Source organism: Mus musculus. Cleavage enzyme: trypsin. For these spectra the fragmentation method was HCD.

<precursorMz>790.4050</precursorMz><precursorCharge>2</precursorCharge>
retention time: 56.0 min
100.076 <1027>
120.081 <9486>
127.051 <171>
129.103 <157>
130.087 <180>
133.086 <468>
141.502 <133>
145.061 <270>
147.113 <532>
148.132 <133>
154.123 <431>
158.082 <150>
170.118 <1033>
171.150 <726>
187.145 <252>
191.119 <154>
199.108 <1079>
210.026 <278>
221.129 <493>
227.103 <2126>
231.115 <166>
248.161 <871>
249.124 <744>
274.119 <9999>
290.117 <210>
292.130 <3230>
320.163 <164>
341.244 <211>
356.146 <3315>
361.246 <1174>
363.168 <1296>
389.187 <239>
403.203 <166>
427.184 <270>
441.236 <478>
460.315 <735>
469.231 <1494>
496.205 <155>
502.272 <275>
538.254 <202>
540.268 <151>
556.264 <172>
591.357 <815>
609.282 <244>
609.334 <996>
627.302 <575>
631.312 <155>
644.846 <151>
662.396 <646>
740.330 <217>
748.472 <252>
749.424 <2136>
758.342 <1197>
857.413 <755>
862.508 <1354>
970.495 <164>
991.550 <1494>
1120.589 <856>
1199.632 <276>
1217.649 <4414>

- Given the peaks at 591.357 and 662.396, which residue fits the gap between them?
  Gap: 71.039 | Match: alanine (A) | Residue mass: 71.037

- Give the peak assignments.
  - y1 +K, 147.113
- y2 +T, 248.161
- y3 +L, 361.246
- y4 +V, 460.315
- y5 +M, 591.357
- y6 +A, 662.396
- y7 +S, 749.424
- y8 +I, 862.508
- y9 +E, 991.550
- y10 +E, 1120.589
- y11 +P, 1217.649
- y11²⁺, 609.334
- y12²⁺ +A, 644.846
- b1 +[Carbamyl]-T, 145.061
- b2 +F, 292.130
- b3 +A, 363.168
- y1-H2O, 129.103
- y1-NH3, 130.087
- y11-H2O, 1199.632
- b2-H2O, 274.119
- internal PE-CO, 199.108
- internal PE, 227.103
- internal MV, 231.115
- internal SAM, 290.117
- internal PEE, 356.146
- internal SAMV, 389.187
- internal ISAM, 403.203
- internal APEE, 427.184
- internal PEEI, 469.231
- internal PEEIS, 556.264
- internal PEEISA, 627.302
- imm(F), 120.081

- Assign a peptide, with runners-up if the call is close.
  [Carbamyl]-TFAPEEISAMVLTK
ID confidence: strong, 90%

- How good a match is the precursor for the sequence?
  That is an error of -0.6 ppm, since the calculated m/z is 790.4054.

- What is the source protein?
  Endoplasmic reticulum chaperone BiP (Hspa5, P20029), residues 140 to 153.

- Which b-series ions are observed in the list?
  b1, b2 and b3.